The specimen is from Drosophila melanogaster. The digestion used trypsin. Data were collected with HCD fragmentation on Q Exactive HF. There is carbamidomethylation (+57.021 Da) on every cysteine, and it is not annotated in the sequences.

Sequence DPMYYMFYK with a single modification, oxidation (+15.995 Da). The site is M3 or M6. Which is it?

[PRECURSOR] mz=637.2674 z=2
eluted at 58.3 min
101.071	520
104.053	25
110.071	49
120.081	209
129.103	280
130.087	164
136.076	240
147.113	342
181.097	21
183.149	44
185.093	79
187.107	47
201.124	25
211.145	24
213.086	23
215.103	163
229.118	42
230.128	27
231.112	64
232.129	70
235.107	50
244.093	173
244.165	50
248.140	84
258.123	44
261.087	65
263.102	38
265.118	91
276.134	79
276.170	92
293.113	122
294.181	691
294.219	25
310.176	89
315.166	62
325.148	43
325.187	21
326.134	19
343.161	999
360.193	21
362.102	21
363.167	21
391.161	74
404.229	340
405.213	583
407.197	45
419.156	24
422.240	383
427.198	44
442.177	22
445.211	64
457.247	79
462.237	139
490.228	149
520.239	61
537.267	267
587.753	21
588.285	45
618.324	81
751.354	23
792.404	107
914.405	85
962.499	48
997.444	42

y4 at 588.285, y5 at 751.354 and y6 at 914.405 can be explained by M3 but not by M6. So it is M3: DPM[Oxidation]YYMFYK.

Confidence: firm, 99%
Fragment ions: imm(M) (104.053), imm(F) (120.081), y1-18 (129.103), y1-17 (130.087), imm(Y) (136.076), y1 (147.113), a2 (185.093), b2 (213.086), y2 (310.176), y3 (457.247), y4 (588.285), y5 (751.354), y6 (914.405), y7-64 (997.444)